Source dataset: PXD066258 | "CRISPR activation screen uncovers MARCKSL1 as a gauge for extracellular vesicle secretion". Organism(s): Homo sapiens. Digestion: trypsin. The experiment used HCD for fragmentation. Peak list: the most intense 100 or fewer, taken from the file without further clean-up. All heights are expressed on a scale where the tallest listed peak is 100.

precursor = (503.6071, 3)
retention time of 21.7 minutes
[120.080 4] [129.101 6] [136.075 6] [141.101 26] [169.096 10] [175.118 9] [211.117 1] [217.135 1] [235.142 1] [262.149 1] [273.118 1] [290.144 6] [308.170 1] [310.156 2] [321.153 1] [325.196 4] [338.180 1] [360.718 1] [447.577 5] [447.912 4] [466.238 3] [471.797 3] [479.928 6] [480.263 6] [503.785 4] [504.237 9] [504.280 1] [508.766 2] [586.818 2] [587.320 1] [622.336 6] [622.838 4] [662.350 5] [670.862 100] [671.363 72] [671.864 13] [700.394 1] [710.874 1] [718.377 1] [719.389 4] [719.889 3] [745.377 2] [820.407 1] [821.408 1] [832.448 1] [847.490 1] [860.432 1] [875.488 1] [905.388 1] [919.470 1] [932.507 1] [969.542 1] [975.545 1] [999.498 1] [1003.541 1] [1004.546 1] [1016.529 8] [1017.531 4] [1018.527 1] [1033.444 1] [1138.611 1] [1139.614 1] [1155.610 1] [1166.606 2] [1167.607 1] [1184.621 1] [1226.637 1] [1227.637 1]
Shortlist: {"APPARPVK[Biotin]GAYR": 0.90}
Modified residues: biotinylation on K8; Formula: C68H109N21O16S; Theoretical neutral mass: 1507.8082 Da; Mass error: -5.8 ppm; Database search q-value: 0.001; From protein: KH domain-containing, RNA-binding, signal transduction-associated protein 1 (KHDRBS1, Q07666); Protein positions: 425-436; Protein's organism: Homo sapiens; Order taken from the database: G9-A10
Marked peaks:
175.118  y1+
338.180  y2+
466.238  y4+
820.407  y5+
919.470  y6+
1016.529  y7+
508.766  y7++
586.818  y8++
622.336  y9++
670.862  y10++
447.577  y10+++
719.389  y11++
479.928  y11+++
169.096  b2+
321.153  y2-NH3+
999.498  y7-NH3+
1155.610  y8-NH3+
1226.637  y9-NH3+
662.350  y10-NH3++
710.874  y11-NH3++
141.101  a2+
325.196  internal-PAR
875.488  internal-PARPVK[Biotin]
136.075  immonium Y
447.912  y10+++ iso1
480.263  y11+++ iso1
587.320  y8++ iso1
622.838  y9++ iso1
671.363  y10++ iso1
671.864  y10++ iso2
719.889  y11++ iso1
821.408  y5+ iso1
1017.531  y7+ iso1
1018.527  y7+ iso2
1227.637  y9-NH3+ iso1